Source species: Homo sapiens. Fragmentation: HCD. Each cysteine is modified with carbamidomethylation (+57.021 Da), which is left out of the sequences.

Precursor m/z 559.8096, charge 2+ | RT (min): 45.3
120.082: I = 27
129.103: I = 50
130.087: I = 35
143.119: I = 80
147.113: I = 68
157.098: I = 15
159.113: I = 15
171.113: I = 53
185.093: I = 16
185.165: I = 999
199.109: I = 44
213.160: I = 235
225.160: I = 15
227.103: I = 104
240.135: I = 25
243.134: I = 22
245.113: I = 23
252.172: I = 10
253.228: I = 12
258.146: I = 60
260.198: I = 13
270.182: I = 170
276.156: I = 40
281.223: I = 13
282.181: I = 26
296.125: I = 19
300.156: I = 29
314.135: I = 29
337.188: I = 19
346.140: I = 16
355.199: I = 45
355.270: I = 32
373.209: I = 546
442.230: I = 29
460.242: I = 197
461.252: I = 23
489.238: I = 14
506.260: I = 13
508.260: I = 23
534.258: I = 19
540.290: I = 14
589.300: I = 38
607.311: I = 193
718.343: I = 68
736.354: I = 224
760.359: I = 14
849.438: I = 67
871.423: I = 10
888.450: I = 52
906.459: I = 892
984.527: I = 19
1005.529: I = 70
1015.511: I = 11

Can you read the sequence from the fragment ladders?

A precursor at m/z 559.8096 with charge 2+ means a neutral mass of 1117.605 Da.

Reading the y ions from the C-terminus, with water plus a proton (19.018) as the start:
y1 147.113: +128.095 = K
y2 276.156: +129.043 = E
y3 373.209: +97.053 = P
y4 460.242: +87.033 = S
y5 607.311: +147.069 = F
y6 736.354: +129.043 = E
y7 849.438: +113.084 = L/I
y8 906.459: +57.021 = G
y9 1005.529: +99.070 = V
Between the last y ion and the whole peptide (MH+): 113.08 = L/I

b series (read from the N-terminus; start 1.007, a proton):
b2 213.160: +212.153 = a gap consistent with L/I + V
b3 270.182: +57.022 = G

The spectrum is assigned to LVGLEFSPEK, calculated mass 1117.602 Da. The ladders do not distinguish L from I.

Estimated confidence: 99%
Ion assignments:
ion	m/z
a2	185.165
y8	906.459
y3	373.209
b2	213.160
y6	736.354
y4	460.242
y5	607.311
b3	270.182
PE internal	227.103
GL-CO internal	143.119
y9	1005.529
y6-H2O	718.343
y1	147.113
y7	849.438
y2-H2O	258.146
GL internal	171.113
y8-H2O	888.450
y1-H2O	129.103
y3-H2O	355.199
PE-CO internal	199.109
y2	276.156
y5-H2O	589.300
y1-NH3	130.087
SPE internal	314.135
GLE internal	300.156
y4-H2O	442.230
imm. F	120.082
LE internal	243.134
SPE-H2O internal	296.125
SP internal	185.093
VG internal	157.098
b3-H2O	252.172